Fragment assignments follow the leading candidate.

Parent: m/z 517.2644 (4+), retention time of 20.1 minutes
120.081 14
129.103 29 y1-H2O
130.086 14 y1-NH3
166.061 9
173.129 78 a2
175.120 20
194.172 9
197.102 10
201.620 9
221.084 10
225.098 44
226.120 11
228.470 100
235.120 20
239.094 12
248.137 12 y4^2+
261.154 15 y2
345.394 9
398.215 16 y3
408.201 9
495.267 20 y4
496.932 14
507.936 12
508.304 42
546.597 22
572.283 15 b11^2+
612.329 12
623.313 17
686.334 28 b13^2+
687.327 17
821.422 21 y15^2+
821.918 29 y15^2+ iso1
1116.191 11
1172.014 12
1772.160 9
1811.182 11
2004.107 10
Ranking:
#1 SLSHPSHSRPGPMVTPHNK (90%)
Chemical formula: C88H140N30O26S
Calculated monoisotopic mass: 2065.0276 Da
Mass error: +0.4 ppm
Explained intensity: 37%
Source protein: Protein SPT2 homolog (SPTY2D1, Q68D10)
Measured neutral mass: 2065.028 Da
Stretches of unproven order: S1-H4, P5-G11, P12-M13, V14-T15, N18-K19

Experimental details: The specimen is from Homo sapiens. Recorded for this sample: strain: HEK-293T; material: nuclear extract; extract: mNeonGreen-Trap immunoprecipitation. Peptides were produced with trypsin as the protease. The mass spectrometer used was Orbitrap Exploris 480, with HCD as the fragmentation method.